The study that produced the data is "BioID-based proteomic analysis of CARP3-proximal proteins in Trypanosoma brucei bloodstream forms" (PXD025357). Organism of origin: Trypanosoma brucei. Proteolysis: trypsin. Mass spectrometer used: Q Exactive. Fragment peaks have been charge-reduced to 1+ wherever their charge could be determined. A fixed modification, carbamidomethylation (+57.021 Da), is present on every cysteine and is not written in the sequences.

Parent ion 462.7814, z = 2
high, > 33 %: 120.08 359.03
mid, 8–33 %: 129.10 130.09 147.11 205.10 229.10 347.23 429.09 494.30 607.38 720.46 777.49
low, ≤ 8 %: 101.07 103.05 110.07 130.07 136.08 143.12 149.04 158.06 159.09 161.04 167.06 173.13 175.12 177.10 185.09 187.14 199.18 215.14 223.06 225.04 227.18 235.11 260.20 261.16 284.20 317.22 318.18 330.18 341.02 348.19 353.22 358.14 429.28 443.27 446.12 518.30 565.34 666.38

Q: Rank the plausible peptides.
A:
* FGLLFSIK, 0.99

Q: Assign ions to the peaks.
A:
mz,ion
120.08,imm F
777.49,y7
607.38,y5
494.30,y4
147.11,y1
205.10,b2
129.10,y1-H2O
720.46,y6
347.23,y3
130.09,y1-NH3
177.10,a2
260.20,y2
330.18,int. LFS-H2O
199.18,int. LL-CO
318.18,b3
261.16,int. LF
284.20,int. GLL
348.19,int. LFS
227.18,int. LL
235.11,int. FS

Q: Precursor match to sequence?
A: The calculated m/z equals 462.7813; accordingly, the error equals +0.2 ppm.

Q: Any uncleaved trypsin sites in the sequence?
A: None present.

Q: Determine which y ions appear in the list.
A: y1, y2, y3, y4, y5, y6 and y7.

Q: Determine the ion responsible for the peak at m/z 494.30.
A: The ion observed at m/z 494.30 is y4. It represents the last 4 residues (FSIK), charge 1+.